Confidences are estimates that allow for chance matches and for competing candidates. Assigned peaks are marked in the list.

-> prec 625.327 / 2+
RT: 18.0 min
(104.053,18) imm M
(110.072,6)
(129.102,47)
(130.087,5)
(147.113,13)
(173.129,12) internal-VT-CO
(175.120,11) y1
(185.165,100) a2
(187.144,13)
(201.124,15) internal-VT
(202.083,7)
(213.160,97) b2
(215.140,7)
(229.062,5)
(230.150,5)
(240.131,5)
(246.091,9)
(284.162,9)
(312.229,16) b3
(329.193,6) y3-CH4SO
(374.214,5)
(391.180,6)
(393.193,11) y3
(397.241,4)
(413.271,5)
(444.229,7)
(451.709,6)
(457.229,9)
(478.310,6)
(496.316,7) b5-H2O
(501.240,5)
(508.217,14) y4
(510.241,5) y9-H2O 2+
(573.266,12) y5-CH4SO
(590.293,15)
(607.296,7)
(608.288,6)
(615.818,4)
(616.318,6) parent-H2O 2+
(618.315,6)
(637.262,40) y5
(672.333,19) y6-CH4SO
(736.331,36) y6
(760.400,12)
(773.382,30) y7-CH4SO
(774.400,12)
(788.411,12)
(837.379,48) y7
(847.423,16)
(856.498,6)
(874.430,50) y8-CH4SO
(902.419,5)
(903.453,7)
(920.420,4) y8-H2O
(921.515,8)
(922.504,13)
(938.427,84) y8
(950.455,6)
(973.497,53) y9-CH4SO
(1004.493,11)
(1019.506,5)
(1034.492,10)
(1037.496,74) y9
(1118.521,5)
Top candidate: VIVTTVEDAM(ox)R
ID confidence: 0.99
Other possibilities: none
Modifications: oxidation on M10 | Formula: C52H92N14O19S | Monoisotopic mass: 1248.6384 Da | Explained intensity: 69% | Backbone bonds with an ion: 8 of 10 | Protein match: 2-amino-3,7-dideoxy-D-threo-hept-6-ulosonate synthase (aroA', Q6LZE3) | Protein's organism: Methanococcus maripaludis | Measured neutral mass: 1248.639 Da

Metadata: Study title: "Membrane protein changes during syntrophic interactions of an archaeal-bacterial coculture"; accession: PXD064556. The study's record names Nitratidesulfovibrio vulgaris str. Hildenborough and Methanococcus maripaludis S2. Experimental condition: treatment: monoculture; material: whole cells; medium: CCMA medium, anaerobic, 37 °C; time: stationary phase. Cleaved with trypsin. The spectra come from Orbitrap Exploris 480, and fragmentation was by HCD.